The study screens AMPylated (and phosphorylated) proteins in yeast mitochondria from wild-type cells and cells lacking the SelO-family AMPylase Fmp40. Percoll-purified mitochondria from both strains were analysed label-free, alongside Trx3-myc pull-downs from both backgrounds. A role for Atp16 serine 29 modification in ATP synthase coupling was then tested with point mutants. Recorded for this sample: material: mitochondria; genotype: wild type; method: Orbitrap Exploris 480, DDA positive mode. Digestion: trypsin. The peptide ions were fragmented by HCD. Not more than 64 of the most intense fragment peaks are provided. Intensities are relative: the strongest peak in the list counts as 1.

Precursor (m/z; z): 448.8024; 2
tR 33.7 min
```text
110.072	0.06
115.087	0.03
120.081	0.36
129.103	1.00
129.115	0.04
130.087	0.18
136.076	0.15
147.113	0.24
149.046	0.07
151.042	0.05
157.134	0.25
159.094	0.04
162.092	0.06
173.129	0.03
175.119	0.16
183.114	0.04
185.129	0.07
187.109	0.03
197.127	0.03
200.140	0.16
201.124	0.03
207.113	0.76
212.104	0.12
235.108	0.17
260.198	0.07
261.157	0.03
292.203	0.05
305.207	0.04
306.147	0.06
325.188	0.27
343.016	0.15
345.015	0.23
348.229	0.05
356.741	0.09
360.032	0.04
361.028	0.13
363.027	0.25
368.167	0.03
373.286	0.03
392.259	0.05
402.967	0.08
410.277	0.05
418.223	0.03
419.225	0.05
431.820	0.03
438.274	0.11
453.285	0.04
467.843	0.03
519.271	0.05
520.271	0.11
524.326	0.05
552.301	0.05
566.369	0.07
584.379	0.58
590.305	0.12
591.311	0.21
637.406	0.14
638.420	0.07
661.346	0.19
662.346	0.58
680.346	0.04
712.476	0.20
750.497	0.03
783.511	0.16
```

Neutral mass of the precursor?
The value is 895.590 Da, the product of (m/z − 1.00728) and 2.

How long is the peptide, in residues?
8 residues long.

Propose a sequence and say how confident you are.
LAKPNILK - very high, 99%

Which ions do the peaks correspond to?
y(1)-H2O (129.103), y(1)-NH3 (130.087), y(1) (147.113), a(2) (157.134), b(2) (185.129), b(4)-NH3(2+) (197.127), y(2) (260.198), int PNI (325.188), y(6)-NH3(2+) (348.229), y(6)(2+) (356.741), y(3) (373.286), y(7)(2+) (392.259), b(4) (410.277), int PNIL (438.274), int KPNI (453.285), b(5) (524.326), y(5) (584.379), b(6) (637.406), y(6) (712.476), b(7) (750.497), y(7) (783.511)

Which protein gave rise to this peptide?
Large ribosomal subunit protein bL27m (MRP7, P12687), residues 153 to 160.